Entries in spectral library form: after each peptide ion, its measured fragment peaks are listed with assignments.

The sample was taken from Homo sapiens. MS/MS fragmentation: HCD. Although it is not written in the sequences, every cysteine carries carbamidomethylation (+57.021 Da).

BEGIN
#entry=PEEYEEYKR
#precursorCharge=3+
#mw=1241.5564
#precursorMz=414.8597
Mass	Rel. Int.	ion
119.049	0.07
129.102	0.24
130.050	0.05
136.076	1.00	imm(Y)
158.092	0.04	y1-NH3
167.082	0.04
175.119	0.65	y1
195.077	0.08
199.108	0.38	a2
202.086	0.05
213.087	0.09
227.103	0.33	b2
228.103	0.05	b2+i
231.097	0.22	internal EE-CO
233.642	0.24	y3²⁺
241.082	0.17	internal EE-H2O
247.108	0.23
259.092	0.23	internal EE
265.118	0.24	internal EY-CO
275.102	0.07	internal EY-H2O
286.186	0.09	y2-NH3
289.158	0.20	y4-H2O²⁺
292.165	0.05	internal YK
293.113	0.21	internal EY
303.214	0.38	y2
328.148	0.02	a3
338.135	0.04	b3-H2O
344.673	0.04
344.976	0.05
353.679	0.11	y5-H2O²⁺
356.145	0.34	b3
358.141	0.05
362.684	0.04	y5²⁺
369.224	0.04
376.148	0.05
404.143	0.10	internal EEY-H2O
408.855	0.04	prec-H2O³⁺
422.155	0.11	internal EEY
426.206	0.04
435.209	0.02	y6-H2O²⁺
444.216	0.18	y6²⁺
449.248	0.05	y3-NH3
466.277	0.66	y3
490.725	0.04
491.217	0.12	a4
499.732	0.24	y7-H2O²⁺
508.738	0.05	y7²⁺
519.209	0.16	b4
532.287	0.04
533.183	0.03
555.252	0.05
564.253	0.27	y8-H2O²⁺
573.258	0.05	y8²⁺
577.310	0.12	y4-H2O
578.300	0.04
595.319	0.60	y4
620.255	0.04	a5
648.251	0.05	b5
688.342	0.02
706.351	0.15	y5-H2O
724.362	0.55	y5
870.413	0.04
887.426	0.45	y6
1016.462	0.04	y7
END
Chance of being right: 0.99